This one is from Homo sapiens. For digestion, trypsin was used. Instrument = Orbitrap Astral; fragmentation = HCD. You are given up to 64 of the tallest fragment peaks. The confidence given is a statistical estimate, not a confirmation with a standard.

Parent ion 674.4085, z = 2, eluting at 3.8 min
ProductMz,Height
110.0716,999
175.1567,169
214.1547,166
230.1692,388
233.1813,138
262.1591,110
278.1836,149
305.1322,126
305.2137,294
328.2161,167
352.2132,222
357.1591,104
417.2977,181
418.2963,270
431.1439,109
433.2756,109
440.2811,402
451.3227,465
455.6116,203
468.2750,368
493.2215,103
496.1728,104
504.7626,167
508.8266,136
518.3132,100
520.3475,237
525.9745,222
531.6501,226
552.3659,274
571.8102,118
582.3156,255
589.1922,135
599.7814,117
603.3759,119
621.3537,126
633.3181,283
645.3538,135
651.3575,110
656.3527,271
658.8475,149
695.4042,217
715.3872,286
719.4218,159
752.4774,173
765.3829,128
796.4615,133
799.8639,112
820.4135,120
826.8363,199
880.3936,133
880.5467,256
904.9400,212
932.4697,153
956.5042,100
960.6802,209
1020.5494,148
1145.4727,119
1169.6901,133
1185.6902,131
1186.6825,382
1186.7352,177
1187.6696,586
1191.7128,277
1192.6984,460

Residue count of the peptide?
Residue count: 7.

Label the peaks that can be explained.
451.3227 (y1), 440.2811 (a1), 468.2750 (b1), 305.2137 (intact tag), 552.3659 (y2), 880.5467 (y6), 582.3156 (b3), 695.4042 (b4), 796.4615 (b5)

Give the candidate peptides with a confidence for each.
{"(tmtpro)-YGGLTTK(tmtpro)": 0.95}

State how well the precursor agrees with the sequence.
Error in ppm: -2.3 (calculated m/z 674.4100).